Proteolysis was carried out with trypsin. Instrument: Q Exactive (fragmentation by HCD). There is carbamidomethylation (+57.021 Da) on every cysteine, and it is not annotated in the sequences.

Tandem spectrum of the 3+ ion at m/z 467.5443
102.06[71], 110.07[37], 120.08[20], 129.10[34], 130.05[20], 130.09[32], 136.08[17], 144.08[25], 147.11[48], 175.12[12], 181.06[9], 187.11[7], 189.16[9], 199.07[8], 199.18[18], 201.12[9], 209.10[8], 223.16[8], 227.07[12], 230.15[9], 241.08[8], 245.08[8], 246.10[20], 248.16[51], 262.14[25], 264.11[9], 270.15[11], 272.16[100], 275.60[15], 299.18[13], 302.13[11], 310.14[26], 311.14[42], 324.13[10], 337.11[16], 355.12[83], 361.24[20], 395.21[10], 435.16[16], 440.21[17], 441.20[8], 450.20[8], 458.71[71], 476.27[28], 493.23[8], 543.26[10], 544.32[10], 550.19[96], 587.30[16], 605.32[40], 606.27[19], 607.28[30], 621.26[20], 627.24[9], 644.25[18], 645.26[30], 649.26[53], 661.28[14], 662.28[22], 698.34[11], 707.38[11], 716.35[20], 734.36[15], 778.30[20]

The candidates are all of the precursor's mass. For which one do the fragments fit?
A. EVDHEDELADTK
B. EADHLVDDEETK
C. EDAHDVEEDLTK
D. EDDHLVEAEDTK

Which one? C, EDAHDVEEDLTK. Counting the matched b and y ions gives 2 for A, 5 for B, 8 for C and 3 for D.

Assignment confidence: 99%
Fragment assignments: 102.06 (a1), 110.07 (imm. H), 129.10 (y1-H2O), 130.09 (y1-NH3), 147.11 (y1), 209.10 (int AH), 227.07 (b2-H2O), 230.15 (y2-H2O), 245.08 (b2), 248.16 (y2), 275.60 (b5-H2O++), 324.13 (int DAH), 361.24 (y3), 435.16 (b4-H2O), 476.27 (y4), 543.26 (y9++), 550.19 (b5-H2O), 587.30 (y5-H2O), 605.32 (y5), 649.26 (b6-H2O), 716.35 (y6-H2O), 734.36 (y6), 778.30 (b7-H2O)